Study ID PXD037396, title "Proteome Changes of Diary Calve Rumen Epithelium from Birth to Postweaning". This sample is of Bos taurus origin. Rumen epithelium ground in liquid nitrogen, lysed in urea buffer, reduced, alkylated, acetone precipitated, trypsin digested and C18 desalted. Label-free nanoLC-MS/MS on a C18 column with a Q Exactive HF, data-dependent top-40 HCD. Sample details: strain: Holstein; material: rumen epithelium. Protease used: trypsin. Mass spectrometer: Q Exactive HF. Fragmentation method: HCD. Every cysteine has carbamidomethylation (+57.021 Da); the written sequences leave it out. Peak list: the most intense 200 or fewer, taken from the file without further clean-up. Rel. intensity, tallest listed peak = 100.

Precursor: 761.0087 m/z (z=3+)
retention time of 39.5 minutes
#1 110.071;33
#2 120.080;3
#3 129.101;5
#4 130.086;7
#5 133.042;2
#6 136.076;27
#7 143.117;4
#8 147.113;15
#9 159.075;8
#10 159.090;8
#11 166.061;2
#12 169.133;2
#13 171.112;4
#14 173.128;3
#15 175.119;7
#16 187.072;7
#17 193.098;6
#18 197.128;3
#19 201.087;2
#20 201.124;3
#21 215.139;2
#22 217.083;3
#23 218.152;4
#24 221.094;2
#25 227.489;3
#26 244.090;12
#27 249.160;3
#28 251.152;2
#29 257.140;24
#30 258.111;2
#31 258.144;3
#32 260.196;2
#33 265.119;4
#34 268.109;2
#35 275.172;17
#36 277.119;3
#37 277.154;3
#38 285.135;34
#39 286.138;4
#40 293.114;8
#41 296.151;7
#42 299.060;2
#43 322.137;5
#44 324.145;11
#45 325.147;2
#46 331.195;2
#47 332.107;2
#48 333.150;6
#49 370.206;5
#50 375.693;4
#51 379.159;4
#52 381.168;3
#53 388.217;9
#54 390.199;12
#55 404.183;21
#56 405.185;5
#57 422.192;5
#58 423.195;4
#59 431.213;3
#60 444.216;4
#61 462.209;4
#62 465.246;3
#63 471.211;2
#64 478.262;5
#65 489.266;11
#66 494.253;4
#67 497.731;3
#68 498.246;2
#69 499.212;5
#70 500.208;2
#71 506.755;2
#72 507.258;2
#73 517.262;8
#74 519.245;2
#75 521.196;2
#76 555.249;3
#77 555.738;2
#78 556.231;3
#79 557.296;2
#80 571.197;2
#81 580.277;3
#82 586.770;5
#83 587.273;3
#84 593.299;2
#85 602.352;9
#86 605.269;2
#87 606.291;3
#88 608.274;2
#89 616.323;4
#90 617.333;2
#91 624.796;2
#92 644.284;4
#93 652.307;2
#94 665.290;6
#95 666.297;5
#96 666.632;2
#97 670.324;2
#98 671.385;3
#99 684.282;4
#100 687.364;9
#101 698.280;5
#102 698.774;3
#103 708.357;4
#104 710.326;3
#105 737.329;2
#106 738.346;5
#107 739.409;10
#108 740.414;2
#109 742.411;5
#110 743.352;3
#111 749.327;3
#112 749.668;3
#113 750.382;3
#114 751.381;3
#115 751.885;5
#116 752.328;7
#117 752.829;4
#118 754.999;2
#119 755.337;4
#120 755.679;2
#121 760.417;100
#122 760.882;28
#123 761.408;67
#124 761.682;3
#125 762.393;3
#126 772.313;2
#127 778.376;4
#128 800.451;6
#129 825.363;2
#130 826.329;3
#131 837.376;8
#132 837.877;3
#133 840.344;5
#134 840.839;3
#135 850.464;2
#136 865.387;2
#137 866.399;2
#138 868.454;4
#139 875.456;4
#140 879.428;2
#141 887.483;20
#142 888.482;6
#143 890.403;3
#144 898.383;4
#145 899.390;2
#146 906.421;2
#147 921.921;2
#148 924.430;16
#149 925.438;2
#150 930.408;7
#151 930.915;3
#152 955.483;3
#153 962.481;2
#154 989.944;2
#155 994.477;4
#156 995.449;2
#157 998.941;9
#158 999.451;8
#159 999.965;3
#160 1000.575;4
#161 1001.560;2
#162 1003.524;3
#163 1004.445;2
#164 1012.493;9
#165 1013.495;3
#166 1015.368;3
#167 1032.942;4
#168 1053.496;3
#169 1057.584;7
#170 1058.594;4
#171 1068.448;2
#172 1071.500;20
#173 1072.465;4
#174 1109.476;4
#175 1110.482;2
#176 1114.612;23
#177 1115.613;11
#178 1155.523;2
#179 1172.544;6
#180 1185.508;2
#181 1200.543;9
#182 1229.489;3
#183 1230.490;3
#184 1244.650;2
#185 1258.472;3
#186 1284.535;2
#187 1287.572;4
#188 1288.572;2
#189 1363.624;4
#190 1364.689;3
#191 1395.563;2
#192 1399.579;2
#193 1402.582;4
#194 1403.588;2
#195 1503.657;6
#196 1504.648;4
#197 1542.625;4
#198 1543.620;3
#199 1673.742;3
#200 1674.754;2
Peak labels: 285.135 (b2), 110.071 (immonium H), 257.140 (a2), 404.183 (b3-18), 275.172 (y3), 147.113 (y1), 244.090 (internal DGA), 390.199 (y4), 324.145 (b5-18^2), 489.266 (y5), 739.409 (y7), 602.352 (y6), 1012.493 (y10), 998.941 (y18^2), 837.376 (y16^2), 159.090 (immonium W), 999.451 (y18^2 13C), 752.328 (y14^2), 930.408 (y17^2), 130.086 (y1-17), 1503.657 (y14), 665.290 (b5), 1172.544 (y11), 333.150 (b5^2), 370.206 (y7^2), 129.101 (y1-18), 422.192 (b3), 405.185 (b3-18 13C), 840.344 (b14^2), 666.297 (y18^3), 586.770 (y11^2), 698.280 (b12-18^2), 286.138 (b2 13C), 778.376 (b6), 1072.465 (y19^2), 1504.648 (y14 13C), 752.829 (y14^2 13C), 755.337 (p-17^3), 1287.572 (y12), 143.117 (internal GI-28), 218.152 (y2), 1109.476 (b9), 494.253 (internal HWGI), 1542.625 (b13), 1402.582 (y13), 171.112 (internal GI), 644.284 (y12^2), 994.477 (y10-18), 868.454 (y8), 497.731 (b8^2), 955.483 (y9), 930.915 (y17^2 13C), 120.080 (immonium F), 1013.495 (y10 13C), 217.083 (internal TD), 465.246 (internal HLVD), 258.144 (a2 13C), 431.213 (b7-18^2), 840.839 (b14^2 13C), 1543.620 (b13 13C), 837.877 (y16^2 13C), 201.124 (y2-17), 197.128 (internal IT-18), 1673.742 (y16), 750.382 (a6), 587.273 (y11^2 13C), 381.168 (internal HWG), 580.277 (a4), 555.249 (b9^2), 666.632 (y18^3 13C), 332.107 (internal TDD), 1395.563 (b12-18), 740.414 (y7 13C), 215.139 (internal IT), 506.755 (y10^2), 879.428 (b7), 608.274 (b4), 471.211 (internal FHW), 1288.572 (y12 13C), 251.152 (internal HL), 754.999 (p-18^3), 507.258 (y10^2 13C), 1155.523 (y11-17), 133.042 (immonium C(cam)), 1403.588 (y13 13C), 1110.482 (b9 13C), 1674.754 (y16 13C), 989.944 (y18-18^2), 498.246 (y10-17^2)
Peptide: HFHWGITDDCGSEHLVDGAK
Confidence in the match: almost certain
PTMs: only the fixed ones
Explained intensity: 43%
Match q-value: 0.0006
Precursor neutral mass: 2280.004 Da